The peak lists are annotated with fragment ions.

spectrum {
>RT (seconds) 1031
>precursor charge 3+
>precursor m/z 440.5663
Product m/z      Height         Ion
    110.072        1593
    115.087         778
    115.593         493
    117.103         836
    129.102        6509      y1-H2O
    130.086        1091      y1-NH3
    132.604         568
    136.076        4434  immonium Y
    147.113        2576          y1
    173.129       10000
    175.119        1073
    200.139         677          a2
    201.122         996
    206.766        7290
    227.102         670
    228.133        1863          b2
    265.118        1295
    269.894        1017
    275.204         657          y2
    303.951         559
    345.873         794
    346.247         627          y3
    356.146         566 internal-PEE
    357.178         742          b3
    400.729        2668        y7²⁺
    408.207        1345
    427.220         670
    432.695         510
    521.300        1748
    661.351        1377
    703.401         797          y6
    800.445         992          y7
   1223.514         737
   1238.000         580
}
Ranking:
- VQEYPEEVAKK (99%)
Modified residues: none
Formula: C59H94N14O20
Theoretical neutral mass: 1318.6769 Da
Backbone bonds with an ion: 7 of 10
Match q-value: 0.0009
Stretches of unproven order: V1-Q2, E6-V8

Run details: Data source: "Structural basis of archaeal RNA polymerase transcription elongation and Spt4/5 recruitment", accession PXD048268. organism=Pyrococcus furiosus. Sample details: material: His-tag affinity eluate from cell lysate; genotype: His-tagged rpoD (RNA polymerase subunit D); treatment: pulldown bait: His-tagged RNA polymerase; time: 12 hours growth; medium: half-strength SME with yeast extract, peptone, pyruvate; setting: 95 °C, anaerobic. The digest was prepared with trypsin. Mass spectrometer: Q Exactive HF.